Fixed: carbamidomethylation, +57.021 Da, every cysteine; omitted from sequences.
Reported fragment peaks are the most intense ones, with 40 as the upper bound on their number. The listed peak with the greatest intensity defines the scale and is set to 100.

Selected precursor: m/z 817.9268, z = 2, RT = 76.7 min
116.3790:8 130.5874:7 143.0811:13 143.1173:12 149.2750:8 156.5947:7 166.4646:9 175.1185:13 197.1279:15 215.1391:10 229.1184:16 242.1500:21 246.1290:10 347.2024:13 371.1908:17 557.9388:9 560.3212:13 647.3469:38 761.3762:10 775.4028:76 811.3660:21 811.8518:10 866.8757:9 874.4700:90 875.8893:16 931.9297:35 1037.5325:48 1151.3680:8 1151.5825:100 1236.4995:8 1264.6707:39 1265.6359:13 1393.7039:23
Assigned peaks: 143.08 [b2]; 175.12 [y1]; 229.12 [int(VE)]; 242.15 [b3]; 347.20 [y3]; 371.19 [b4]; 560.32 [y5]; 647.35 [y6]; 761.38 [b7]; 775.40 [y7]; 874.47 [y8]; 1037.53 [y9]; 1151.58 [y10]; 1264.67 [y11]; 1393.70 [y12]
Top candidate: AAVELNYVQSNVTAR
Confidence in the match: confident, 99%
Calculated mass: 1633.8424 Da; Precursor mass error: -2.0 ppm; Cleavages seen: 11 of 14; Protein: LysR family transcriptional regulator (BATR1942_12635, A0ABM5LZW3); Species: Bacillus atrophaeus; Order not shown by the fragments: N11-V12, T13-A14

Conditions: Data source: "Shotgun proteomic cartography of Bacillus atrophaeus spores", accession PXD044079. The sample originates from Bacillus atrophaeus ATCC 9372. The enzyme used for digestion was trypsin. These spectra were measured on Q Exactive HF.